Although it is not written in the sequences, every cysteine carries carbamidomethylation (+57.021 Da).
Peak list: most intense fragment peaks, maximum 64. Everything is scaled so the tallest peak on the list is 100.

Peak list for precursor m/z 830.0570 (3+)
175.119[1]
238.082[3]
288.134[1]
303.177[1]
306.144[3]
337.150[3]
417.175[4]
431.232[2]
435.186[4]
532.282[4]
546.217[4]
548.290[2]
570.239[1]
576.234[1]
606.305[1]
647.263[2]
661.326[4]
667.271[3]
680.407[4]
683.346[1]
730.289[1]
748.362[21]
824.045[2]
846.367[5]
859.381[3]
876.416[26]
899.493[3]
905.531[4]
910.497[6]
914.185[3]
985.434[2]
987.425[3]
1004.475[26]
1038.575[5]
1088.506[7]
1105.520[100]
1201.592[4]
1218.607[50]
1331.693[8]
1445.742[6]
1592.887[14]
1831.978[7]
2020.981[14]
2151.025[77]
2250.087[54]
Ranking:
  (+42.01)-SGFTETTYNNLITQQSETQQR, probability 0.99
Matched intensity: 56%
Bonds covered: 13 of 20
Source protein: Glucose-methanol-choline oxidoreductase C-terminal domain-containing protein (LOC112284991, A9RD44)
Taxon: Physcomitrium patens
Observed mass: 2487.149 Da
Identified fragments:
- y1, 175.119
- y2, 303.177
- a3, 306.144
- b4-H2O, 417.175
- y3, 431.232
- b4, 435.186
- y4, 532.282
- b5-H2O, 546.217
- b6-H2O, 647.263
- y5, 661.326
- y6, 748.362
- prec-H2O+++, 824.045
- y7-NH3, 859.381
- y7, 876.416
- y8, 1004.475
- y9-NH3, 1088.506
- y9, 1105.520
- y10-NH3, 1201.592
- y10, 1218.607
- y11, 1331.693
- y12, 1445.742

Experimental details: Source species: Physcomitrium patens. The digestion used trypsin. Tandem mass spectra were obtained on LTQ Orbitrap Velos.